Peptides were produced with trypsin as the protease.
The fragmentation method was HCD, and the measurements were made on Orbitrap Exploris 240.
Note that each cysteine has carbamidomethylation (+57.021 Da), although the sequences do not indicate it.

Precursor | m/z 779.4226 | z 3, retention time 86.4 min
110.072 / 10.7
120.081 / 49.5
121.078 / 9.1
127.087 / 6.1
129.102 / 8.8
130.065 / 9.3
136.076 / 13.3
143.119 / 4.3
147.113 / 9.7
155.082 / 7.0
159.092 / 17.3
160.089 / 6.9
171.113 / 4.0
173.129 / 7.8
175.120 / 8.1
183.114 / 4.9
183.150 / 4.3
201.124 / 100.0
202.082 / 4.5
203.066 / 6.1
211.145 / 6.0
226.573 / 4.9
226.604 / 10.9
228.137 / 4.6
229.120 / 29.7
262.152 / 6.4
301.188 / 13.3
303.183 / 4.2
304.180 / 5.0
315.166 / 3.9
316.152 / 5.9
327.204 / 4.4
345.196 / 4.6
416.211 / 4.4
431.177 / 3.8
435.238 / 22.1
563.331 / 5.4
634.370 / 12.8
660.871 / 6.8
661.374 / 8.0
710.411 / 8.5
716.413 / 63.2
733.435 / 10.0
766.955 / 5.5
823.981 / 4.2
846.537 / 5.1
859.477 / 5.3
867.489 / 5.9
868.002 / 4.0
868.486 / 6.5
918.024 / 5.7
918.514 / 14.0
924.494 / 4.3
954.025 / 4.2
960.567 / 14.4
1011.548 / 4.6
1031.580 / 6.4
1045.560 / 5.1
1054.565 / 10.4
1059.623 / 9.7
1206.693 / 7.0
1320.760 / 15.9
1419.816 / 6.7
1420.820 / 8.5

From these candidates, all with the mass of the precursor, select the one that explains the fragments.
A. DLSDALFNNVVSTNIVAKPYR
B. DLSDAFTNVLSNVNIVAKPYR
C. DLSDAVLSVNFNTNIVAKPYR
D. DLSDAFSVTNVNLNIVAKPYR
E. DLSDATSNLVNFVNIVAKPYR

Candidate E, DLSDATSNLVNFVNIVAKPYR.

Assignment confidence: 0.99
Labelled peaks: {"175.120": "y1", "435.238": "y3", "563.331": "y4", "634.370": "y5", "733.435": "y6", "960.567": "y8", "1059.623": "y9", "1206.693": "y10", "1320.760": "y11", "660.871": "y11(2+)", "1419.816": "y12", "710.411": "y12(2+)", "766.955": "y13(2+)", "823.981": "y14(2+)", "867.489": "y15(2+)", "918.024": "y16(2+)", "1054.565": "y19(2+)", "229.120": "b2", "316.152": "b3", "431.177": "b4", "716.413": "y6-NH3", "1045.560": "y19-H2O(2+)", "201.124": "a2", "143.119": "internal-VA-CO", "171.113": "internal-VA", "202.082": "internal-SN", "203.066": "internal-SD", "228.137": "internal-NL", "315.166": "internal-SNL", "327.204": "internal-NLV", "120.081": "imm. F", "136.076": "imm. Y", "661.374": "y11(2+) iso1", "1420.820": "y12 iso1"}